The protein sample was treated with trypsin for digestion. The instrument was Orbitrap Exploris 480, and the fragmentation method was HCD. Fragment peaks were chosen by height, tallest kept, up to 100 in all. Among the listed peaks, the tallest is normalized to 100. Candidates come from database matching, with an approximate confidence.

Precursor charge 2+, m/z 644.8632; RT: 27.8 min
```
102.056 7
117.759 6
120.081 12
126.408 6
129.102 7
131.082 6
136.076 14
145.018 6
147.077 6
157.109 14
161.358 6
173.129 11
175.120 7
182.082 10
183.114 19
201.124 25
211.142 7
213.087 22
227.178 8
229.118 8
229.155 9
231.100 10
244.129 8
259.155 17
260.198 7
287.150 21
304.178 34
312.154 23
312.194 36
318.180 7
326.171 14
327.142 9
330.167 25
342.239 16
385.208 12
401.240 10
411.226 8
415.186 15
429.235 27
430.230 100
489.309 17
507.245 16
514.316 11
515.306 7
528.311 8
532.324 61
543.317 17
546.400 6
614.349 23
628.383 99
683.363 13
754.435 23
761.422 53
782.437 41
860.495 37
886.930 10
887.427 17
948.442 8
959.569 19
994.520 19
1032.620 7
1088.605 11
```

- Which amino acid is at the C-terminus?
  It is lysine (K).

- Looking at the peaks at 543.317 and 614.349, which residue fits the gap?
  That is a gap of 71.032, so it matches alanine (A) (residue mass 71.037).

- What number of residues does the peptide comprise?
  Number of residues: 12.

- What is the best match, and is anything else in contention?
  VTEVVFAIPADK - confident

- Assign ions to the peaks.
  Imm-E (102.056) | Imm-F (120.081) | y1-H2O (129.102) | a2 (173.129) | b2-H2O (183.114) | b2 (201.124) | y2-H2O (244.129) | b3-H2O (312.154) | internal VFA (318.180) | b3 (330.167) | a4 (401.240) | b4-H2O (411.226) | b4 (429.235) | y4 (430.230) | b5 (528.311) | y5 (543.317) | y6 (614.349) | y7 (761.422) | y8 (860.495) | y9 (959.569) | y10 (1088.605)

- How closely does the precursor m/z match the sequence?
  That is an error of +3.4 ppm, since the calculated m/z is 644.8610.

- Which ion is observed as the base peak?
  You are looking at y4 at m/z 430.230, which corresponds to the last 4 residues (PADK), charge 1+.